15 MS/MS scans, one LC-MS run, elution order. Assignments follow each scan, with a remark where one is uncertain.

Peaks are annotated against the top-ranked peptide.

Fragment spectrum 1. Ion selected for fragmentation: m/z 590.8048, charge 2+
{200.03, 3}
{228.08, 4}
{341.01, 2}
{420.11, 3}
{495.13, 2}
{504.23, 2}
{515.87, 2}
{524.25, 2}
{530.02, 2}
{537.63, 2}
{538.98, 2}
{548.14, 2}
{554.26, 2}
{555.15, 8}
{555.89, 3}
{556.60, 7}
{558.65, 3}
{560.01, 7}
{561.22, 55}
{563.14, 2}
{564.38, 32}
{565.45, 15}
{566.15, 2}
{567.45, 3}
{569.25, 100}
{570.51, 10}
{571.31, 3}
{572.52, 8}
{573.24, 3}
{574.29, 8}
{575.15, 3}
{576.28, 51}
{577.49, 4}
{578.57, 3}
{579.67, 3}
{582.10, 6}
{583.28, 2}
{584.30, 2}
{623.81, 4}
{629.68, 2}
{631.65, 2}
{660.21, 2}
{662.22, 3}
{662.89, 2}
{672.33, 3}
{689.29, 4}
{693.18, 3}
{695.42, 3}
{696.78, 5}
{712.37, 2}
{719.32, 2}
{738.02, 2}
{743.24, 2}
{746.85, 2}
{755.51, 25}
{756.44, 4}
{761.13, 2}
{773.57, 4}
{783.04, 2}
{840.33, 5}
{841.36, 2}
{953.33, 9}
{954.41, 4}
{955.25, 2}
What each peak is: 420.11 = y4+, 693.18 = y6+, 840.33 = y7+, 953.33 = y8+, 228.08 = b2+, 200.03 = a2+, 841.36 = y7+ iso1, 954.41 = y8+ iso1
Best candidate: (cam)-AVIFC(cam)LSADK
Estimated confidence: 30%
Competing matches: something else (prob. 70%)

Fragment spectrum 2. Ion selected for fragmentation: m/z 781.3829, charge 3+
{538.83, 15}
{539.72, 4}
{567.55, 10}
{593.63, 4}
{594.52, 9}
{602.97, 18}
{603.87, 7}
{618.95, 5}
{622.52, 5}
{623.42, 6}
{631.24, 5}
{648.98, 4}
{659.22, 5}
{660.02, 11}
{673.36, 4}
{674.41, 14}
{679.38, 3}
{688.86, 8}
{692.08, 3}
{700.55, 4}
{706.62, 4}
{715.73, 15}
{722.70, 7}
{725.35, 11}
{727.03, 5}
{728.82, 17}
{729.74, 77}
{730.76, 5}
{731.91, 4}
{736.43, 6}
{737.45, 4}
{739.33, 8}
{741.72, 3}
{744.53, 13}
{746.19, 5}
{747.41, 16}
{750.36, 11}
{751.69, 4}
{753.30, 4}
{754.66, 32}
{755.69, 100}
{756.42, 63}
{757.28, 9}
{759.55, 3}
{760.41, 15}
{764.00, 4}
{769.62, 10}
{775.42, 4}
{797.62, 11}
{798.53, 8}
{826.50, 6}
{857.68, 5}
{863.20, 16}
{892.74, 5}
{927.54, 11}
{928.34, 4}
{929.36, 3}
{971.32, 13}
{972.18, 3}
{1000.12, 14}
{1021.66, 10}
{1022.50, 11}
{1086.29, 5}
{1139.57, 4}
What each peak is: 538.83 = y9++, 602.97 = y10++, 715.73 = y12++, 797.62 = y13++, 863.20 = y14++, 927.54 = y15++, 971.32 = y16++, 1021.66 = y17++, 1086.29 = y18++
Best candidate: (cam)-GGETSEMYLIQPDTSIKPYR
Estimated confidence: 30%
Competing matches: something else (prob. 70%)

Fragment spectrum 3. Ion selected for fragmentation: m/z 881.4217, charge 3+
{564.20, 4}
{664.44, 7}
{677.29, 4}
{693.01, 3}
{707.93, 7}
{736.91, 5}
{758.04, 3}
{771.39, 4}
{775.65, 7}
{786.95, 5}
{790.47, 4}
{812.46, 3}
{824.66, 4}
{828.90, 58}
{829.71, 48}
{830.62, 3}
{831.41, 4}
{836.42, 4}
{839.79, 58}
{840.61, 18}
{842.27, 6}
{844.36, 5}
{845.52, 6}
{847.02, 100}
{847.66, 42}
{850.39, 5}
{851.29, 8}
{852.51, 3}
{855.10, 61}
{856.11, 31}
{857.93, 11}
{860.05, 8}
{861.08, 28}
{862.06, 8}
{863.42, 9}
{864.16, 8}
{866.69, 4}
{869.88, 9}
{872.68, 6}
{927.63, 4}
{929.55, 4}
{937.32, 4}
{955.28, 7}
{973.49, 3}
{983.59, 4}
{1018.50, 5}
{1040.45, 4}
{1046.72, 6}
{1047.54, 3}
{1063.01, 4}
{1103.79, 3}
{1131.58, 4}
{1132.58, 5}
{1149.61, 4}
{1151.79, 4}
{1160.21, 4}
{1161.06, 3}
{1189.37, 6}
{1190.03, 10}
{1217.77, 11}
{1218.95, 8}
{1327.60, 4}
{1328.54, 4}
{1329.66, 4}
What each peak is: -
Best candidate: no reliable match

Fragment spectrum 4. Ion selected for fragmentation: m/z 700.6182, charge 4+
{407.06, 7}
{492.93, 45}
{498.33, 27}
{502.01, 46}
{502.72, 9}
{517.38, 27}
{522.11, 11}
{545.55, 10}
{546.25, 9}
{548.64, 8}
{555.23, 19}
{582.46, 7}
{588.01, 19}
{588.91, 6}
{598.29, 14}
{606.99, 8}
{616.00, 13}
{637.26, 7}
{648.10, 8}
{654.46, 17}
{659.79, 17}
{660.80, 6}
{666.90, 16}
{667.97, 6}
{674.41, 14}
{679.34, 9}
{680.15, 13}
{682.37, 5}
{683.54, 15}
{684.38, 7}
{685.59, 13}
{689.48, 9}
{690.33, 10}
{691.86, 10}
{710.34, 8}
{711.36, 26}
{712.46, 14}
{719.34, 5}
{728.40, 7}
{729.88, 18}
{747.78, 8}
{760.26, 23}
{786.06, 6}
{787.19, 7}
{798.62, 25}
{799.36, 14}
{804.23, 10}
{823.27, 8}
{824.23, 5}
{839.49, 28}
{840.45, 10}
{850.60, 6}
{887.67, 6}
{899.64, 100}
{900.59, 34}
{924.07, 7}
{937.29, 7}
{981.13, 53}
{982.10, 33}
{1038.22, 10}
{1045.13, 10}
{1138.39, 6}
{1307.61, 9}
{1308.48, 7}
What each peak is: 407.06 = y3+, 522.11 = y4+, 637.26 = y5+, 823.27 = y6+, 937.29 = y7+, 1038.22 = y8+, 729.88 = y12++, 899.64 = y15++, 981.13 = y16++, 654.46 = y16+++, 1045.13 = y17++, 598.29 = b5+, 711.36 = b6+, 839.49 = b7+, 502.01 = b8++, 606.99 = b10++, 659.79 = b17+++, 798.62 = b20+++, 712.46 = b6+ iso1, 824.23 = y6+ iso1, 840.45 = b7+ iso1
Best candidate: (cam)-RGILTLKYPIEHGIITNWDDMEK
Estimated confidence: 60%
Competing matches: something else (prob. 40%)

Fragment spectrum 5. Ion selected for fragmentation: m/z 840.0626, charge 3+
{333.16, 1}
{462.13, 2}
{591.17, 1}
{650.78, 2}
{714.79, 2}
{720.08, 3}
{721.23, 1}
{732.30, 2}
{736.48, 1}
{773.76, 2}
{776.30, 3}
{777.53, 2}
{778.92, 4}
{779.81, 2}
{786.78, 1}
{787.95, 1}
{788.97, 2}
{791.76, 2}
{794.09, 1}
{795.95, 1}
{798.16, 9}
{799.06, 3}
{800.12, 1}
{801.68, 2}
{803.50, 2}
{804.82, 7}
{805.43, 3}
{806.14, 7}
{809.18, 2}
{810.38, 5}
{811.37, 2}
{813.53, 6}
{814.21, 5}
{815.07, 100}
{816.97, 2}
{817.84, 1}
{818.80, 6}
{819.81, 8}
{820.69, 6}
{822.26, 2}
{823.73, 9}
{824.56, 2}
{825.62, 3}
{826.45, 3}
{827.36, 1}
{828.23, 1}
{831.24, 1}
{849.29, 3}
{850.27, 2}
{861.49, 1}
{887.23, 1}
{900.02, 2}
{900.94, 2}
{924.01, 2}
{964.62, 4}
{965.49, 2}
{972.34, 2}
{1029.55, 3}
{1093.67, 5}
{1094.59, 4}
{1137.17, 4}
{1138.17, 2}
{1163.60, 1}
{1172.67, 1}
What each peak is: 849.29 = y7+, 714.79 = b11++, 778.92 = b12++, 900.02 = b14++, 1093.67 = b17++, 1137.17 = b18++, 826.45 = b13-H2O++, 850.27 = y7+ iso1
Best candidate: (cam)-KMQQNIQELEEQLEEEESAR
Estimated confidence: 45%
Competing matches: KM(cam)QQNIQELEEQLEEEESAR (prob. 15%); K(cam)MQQNIQELEEQLEEEESAR (prob. 5%); something else (prob. 35%)
The doubt is over which residue is modified.

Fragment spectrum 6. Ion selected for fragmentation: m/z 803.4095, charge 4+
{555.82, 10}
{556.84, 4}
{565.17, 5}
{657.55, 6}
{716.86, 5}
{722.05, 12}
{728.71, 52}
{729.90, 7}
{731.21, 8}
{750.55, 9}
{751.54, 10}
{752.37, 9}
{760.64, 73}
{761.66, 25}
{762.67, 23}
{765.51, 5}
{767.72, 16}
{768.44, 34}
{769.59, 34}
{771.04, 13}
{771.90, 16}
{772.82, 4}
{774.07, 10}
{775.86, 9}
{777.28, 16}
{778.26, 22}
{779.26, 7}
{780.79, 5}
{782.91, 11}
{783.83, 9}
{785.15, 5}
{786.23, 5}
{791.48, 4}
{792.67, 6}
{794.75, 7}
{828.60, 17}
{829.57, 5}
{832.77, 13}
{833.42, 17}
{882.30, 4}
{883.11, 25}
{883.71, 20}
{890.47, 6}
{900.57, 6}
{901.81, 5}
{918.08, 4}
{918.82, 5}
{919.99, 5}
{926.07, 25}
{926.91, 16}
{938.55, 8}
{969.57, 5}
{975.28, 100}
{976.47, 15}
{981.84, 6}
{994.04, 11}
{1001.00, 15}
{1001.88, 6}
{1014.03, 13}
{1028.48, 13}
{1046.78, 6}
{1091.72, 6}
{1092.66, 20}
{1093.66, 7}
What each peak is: 833.42 = y15++, 975.28 = y26+++, 900.57 = b7+, 774.07 = b13++, 728.71 = y20+++ or b5+
Best candidate: (cam)-AC(cam)FEYTAKPSGYNPPISILGILEAEKER
Estimated confidence: 30%
Competing matches: something else (prob. 70%)

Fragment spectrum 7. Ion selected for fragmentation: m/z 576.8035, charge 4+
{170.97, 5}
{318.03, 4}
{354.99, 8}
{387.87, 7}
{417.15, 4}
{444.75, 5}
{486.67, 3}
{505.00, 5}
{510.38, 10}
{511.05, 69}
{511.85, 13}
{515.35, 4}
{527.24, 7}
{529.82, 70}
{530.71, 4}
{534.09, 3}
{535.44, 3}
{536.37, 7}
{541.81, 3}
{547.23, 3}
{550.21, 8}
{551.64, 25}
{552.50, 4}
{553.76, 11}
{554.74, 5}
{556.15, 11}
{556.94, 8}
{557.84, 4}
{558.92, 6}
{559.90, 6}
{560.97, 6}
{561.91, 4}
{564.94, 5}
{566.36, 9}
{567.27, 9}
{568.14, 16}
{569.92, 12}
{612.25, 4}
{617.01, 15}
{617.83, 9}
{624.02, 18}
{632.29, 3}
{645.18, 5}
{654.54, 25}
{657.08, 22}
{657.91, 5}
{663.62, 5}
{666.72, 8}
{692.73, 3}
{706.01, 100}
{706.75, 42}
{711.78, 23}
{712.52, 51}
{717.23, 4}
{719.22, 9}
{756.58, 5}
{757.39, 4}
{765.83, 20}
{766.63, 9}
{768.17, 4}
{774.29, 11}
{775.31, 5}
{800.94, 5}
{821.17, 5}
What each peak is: 666.72 = y11++, 765.83 = y13++, 511.05 = y13+++, 712.52 = y18+++, 170.97 = b2+, 774.29 = b7+, 706.01 = b13-H2O++, 775.31 = b7+ iso1
Best candidate: AVFVDLEPTVIDEIRN(deam)GPYR
Estimated confidence: 40%
Competing matches: something else (prob. 60%)

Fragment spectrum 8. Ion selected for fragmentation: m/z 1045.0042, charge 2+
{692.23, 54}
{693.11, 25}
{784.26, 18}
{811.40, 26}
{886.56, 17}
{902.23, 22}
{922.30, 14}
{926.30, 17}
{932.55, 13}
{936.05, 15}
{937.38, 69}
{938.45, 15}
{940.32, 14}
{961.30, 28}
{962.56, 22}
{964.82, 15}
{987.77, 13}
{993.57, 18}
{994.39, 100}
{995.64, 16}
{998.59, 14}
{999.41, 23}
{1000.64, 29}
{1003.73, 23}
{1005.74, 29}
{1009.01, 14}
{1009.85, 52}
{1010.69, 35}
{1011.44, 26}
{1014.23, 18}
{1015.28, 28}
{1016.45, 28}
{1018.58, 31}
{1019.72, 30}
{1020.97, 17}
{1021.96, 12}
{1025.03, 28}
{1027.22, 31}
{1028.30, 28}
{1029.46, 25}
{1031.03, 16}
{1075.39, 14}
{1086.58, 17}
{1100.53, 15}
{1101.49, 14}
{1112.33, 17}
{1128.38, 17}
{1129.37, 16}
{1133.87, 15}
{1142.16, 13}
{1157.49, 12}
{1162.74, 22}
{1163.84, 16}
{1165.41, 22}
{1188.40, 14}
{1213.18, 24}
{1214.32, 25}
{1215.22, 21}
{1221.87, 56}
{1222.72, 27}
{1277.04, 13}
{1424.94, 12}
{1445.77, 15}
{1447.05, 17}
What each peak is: -
Best candidate: unidentified

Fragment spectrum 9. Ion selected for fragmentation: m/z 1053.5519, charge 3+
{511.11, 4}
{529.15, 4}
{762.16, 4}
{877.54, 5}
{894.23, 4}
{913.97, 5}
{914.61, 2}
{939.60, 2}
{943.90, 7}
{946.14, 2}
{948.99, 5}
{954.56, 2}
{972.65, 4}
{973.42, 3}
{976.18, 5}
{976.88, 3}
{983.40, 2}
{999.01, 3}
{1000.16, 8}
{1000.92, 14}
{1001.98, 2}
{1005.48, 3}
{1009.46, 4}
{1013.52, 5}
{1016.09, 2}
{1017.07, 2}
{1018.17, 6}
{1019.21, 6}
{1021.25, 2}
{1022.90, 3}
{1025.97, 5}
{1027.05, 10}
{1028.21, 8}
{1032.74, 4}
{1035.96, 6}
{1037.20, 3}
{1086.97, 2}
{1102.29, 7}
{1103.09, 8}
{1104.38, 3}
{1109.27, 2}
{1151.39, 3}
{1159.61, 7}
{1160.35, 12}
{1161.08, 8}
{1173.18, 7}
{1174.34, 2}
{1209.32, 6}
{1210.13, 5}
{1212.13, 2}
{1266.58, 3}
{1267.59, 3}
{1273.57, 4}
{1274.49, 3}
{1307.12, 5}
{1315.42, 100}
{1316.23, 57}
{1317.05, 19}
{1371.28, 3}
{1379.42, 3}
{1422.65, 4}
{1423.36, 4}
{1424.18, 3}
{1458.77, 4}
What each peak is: 1273.57 = y11+, 894.23 = y17++, 1000.16 = y19++, 1102.29 = y21++, 1209.32 = y23++, 1315.42 = y25++, 1379.42 = y26++, 529.15 = b5+, 1274.49 = y11+ iso1
Best candidate: ELASQPDVDGFLVGGASLKPEFVDIINAKQ with an M+1 precursor
Estimated confidence: 80%
Competing matches: something else (prob. 20%)

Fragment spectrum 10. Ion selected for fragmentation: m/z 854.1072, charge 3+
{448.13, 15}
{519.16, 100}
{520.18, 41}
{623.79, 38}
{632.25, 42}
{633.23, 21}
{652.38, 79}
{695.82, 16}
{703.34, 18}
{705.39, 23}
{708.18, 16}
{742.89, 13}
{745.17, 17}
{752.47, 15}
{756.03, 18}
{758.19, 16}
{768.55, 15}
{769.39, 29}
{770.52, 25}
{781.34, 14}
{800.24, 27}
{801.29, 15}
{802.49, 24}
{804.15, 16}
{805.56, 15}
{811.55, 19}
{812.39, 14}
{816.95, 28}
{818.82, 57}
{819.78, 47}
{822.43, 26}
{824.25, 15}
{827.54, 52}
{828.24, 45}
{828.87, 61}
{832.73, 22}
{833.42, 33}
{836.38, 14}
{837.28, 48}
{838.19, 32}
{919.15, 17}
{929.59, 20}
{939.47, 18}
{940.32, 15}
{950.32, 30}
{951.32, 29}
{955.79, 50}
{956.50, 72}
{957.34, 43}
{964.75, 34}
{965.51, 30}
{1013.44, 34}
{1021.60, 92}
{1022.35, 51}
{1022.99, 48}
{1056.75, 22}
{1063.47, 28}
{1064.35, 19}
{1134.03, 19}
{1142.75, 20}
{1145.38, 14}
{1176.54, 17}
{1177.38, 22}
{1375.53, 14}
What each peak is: 519.16 = y5+, 632.25 = y6+, 703.34 = y7+, 804.15 = y8+, 811.55 = y16++, 1145.38 = y22++, 769.39 = b6+, 939.47 = b8+, 705.39 = b13++, 929.59 = b17++, 964.75 = b18++, 1021.60 = b19++, 1134.03 = b22++, 520.18 = y5+ iso1, 633.23 = y6+ iso1
Best candidate: (cam)-DVDRIIGLDQVAGMSETALPGAFK
Estimated confidence: 30%
Competing matches: something else (prob. 70%)

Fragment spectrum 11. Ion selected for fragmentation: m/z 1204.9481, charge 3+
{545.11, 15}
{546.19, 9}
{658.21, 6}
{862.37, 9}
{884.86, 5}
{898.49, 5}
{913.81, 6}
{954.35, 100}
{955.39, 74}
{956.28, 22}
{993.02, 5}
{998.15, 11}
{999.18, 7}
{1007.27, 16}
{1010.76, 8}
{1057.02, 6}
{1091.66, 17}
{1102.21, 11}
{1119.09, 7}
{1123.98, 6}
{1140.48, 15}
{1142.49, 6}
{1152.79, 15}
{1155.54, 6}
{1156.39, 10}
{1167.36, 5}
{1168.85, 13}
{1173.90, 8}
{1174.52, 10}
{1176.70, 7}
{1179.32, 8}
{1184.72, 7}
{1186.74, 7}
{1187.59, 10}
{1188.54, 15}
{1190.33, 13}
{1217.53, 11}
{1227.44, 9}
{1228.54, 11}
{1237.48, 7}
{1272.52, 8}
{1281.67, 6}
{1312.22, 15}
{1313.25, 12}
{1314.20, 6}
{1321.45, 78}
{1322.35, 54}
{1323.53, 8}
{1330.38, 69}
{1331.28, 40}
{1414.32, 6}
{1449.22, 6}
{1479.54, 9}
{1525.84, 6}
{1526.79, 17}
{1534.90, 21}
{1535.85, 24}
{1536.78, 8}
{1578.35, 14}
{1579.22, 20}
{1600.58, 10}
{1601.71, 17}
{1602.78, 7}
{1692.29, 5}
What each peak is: 545.11 = y5+, 658.21 = y6+, 954.35 = y9+, 1140.48 = y11+, 1227.44 = y12+, 1600.58 = y15+, 1010.76 = y19++, 1007.27 = b20++, 1330.38 = b26++, 1414.32 = b28++, 1534.90 = b30++, 1578.35 = b31++, 998.15 = b20-H2O++, 1525.84 = b30-H2O++, 862.37 = b17-NH3++ or b17-H2O++, 1228.54 = b24-NH3++ or b24-H2O++, 1321.45 = b26-H2O++ or b26-NH3++, 955.39 = y9+ iso1
Best candidate: RAATAPLLEAVDNLSAFASNPEFSSVPAQISPEGR
Estimated confidence: 90%

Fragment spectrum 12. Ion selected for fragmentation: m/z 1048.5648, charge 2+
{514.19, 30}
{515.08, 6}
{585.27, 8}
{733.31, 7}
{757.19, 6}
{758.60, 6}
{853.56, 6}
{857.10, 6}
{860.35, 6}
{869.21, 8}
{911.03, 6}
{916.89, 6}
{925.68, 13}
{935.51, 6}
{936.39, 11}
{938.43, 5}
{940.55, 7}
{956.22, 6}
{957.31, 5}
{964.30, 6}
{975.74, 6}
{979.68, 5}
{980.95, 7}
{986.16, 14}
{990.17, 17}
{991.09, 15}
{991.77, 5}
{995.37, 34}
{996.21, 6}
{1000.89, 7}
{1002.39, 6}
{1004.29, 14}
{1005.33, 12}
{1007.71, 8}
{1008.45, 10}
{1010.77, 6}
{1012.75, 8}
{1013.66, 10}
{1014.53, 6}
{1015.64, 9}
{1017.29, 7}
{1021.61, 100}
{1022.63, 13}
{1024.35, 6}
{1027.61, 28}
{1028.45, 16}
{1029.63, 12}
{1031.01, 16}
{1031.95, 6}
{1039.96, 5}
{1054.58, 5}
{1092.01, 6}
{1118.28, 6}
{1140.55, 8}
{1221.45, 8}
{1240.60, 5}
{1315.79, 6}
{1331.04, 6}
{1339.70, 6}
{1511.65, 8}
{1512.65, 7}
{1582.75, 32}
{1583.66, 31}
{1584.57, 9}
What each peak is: 514.19 = y5+, 585.27 = y6+, 1027.61 = y10+, 1140.55 = y11+, 1339.70 = y13+, 757.19 = b8+, 1511.65 = b15+, 1582.75 = b16+, 925.68 = b19++, 990.17 = b20++, 938.43 = b10-H2O+, 515.08 = y5+ iso1, 1028.45 = y10+ iso1, 1512.65 = b15+ iso1, 1583.66 = b16+ iso1
Best candidate: SGLGDDLVQALGLSK(cam)APGLEV
Estimated confidence: 70%
Competing matches: something else (prob. 30%)

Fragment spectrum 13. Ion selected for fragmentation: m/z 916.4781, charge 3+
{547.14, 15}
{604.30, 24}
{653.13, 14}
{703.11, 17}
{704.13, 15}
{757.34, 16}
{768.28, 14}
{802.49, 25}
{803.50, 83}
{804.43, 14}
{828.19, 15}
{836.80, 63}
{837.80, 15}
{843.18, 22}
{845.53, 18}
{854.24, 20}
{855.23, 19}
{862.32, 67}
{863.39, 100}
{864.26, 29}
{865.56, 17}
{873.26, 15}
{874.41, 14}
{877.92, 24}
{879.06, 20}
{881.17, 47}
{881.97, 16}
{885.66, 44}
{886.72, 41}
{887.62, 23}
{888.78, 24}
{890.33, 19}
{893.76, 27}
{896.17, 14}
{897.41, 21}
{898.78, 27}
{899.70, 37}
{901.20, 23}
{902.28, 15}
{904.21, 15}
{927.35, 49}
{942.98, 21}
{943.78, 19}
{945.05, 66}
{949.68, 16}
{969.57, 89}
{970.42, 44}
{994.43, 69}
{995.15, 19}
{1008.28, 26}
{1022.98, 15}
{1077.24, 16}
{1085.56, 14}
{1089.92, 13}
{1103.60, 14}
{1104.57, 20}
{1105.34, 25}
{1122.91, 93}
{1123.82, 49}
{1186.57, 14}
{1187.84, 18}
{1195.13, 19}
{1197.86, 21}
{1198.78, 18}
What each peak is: 653.13 = y5+, 863.39 = y7+, 1105.34 = y9+, 803.50 = b7+, 757.34 = b13++, 942.98 = b16++, 1104.57 = b19++, 804.43 = b7+ iso1, 864.26 = y7+ iso1
Best candidate: AQIVFEDLNQELLEELPILYN(deam)SR
Estimated confidence: 35%
Competing matches: something else (prob. 65%)

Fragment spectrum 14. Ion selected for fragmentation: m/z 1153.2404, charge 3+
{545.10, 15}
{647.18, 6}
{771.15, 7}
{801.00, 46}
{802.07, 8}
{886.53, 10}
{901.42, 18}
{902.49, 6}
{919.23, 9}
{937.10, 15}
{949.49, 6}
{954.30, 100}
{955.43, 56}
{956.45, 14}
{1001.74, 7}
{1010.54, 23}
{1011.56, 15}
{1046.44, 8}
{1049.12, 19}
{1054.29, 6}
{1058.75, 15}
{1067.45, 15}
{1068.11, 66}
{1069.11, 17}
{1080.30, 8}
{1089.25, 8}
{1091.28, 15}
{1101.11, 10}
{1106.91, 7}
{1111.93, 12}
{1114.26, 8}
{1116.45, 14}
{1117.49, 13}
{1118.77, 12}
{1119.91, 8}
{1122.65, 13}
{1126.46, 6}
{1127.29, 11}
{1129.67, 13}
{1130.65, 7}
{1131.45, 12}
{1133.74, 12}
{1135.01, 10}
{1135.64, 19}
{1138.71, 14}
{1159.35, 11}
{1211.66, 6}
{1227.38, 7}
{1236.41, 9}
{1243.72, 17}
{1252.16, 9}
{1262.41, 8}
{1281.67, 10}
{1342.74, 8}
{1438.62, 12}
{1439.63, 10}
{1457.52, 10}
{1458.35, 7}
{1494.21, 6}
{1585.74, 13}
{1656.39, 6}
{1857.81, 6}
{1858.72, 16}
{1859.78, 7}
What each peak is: 545.10 = y5+, 954.30 = y9+, 1227.38 = y12+, 801.00 = y15++, 901.42 = y17++, 937.10 = y18++, 1010.54 = y19++, 1046.44 = y20++, 1089.25 = y21++, 1438.62 = b15+, 1585.74 = b16+, 1857.81 = b19+, 1116.45 = b22++, 1159.35 = b23++, 1457.52 = b29++, 1080.30 = y21-H2O++, 919.23 = b10-H2O+, 1262.41 = b13-H2O+, 1106.91 = b22-H2O++, 1243.72 = b25-H2O++, 955.43 = y9+ iso1, 1439.63 = b15+ iso1
Best candidate: AATAPLLEAVDN(deam)LSAFASNPEFSSVPAQISPEGR
Estimated confidence: 75%
Competing matches: something else (prob. 25%)

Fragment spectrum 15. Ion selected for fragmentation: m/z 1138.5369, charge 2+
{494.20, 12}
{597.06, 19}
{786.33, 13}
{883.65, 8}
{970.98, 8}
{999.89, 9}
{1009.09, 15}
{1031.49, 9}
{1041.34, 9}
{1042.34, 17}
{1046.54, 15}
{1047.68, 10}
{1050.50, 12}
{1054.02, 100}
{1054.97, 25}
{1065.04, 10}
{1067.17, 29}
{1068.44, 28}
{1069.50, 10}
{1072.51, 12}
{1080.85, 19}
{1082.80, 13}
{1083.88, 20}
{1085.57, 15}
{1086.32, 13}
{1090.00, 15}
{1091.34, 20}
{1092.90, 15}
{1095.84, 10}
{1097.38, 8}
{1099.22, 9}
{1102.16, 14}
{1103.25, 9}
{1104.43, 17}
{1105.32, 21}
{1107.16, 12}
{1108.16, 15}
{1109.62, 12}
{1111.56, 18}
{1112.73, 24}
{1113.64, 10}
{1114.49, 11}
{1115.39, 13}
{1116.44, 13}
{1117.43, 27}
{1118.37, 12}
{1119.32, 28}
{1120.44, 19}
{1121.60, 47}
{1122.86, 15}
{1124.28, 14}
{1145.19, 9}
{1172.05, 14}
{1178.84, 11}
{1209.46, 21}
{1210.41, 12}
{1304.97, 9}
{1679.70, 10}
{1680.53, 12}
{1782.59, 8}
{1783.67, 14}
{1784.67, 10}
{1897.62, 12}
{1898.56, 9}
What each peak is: 494.20 = y4+, 1209.46 = y11+, 1067.17 = b9+, 1782.59 = b16+, 1897.62 = b17+, 1104.43 = y10-H2O+, 1105.32 = y10-NH3+, 1009.09 = y18++ or y9+, 1210.41 = y11+ iso1, 1898.56 = b17+ iso1
Best candidate: VC(cam)SIDLEIDSLSSLLDDMTK plus a sodium ion in place of a proton (+21.982 Da), site not determined
Estimated confidence: 40%
Competing matches: something else (prob. 60%)

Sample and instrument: The proteins were cleaved with trypsin. Fragmentation: CID. MS2 resolution: low (0.5 m/z tolerance).